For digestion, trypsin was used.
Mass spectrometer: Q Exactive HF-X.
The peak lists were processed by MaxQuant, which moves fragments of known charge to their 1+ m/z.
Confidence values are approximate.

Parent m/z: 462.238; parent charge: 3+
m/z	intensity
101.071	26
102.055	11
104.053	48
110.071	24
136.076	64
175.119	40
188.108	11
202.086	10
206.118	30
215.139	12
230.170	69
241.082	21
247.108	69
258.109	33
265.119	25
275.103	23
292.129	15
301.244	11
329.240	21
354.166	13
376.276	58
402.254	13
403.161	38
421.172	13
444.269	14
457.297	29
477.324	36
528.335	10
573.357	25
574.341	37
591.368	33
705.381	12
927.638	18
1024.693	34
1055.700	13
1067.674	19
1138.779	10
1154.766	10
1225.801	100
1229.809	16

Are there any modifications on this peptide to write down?
Yes. Reportable: a TMT 6/10/11-plex tag on K9.

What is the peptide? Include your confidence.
{"EYQELMNTK[TMT6plex]": "confident"}

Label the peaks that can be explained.
imm. Q: 101.071
a1: 102.055
imm. M: 104.053
imm. Y: 136.076
tag ion: 230.170
a2: 265.119
b2-H2O: 275.103
y1: 376.276
b3-H2O: 403.161
b3: 421.172
y2: 477.324
y3-H2O: 573.357
y3-NH3: 574.341
y3: 591.368
y4-NH3: 705.381

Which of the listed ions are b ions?
b3.

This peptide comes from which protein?
Keratin, type II cytoskeletal 5 (KRT5, P13647), residues 452 to 460.

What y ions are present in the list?
y1, y2 and y3.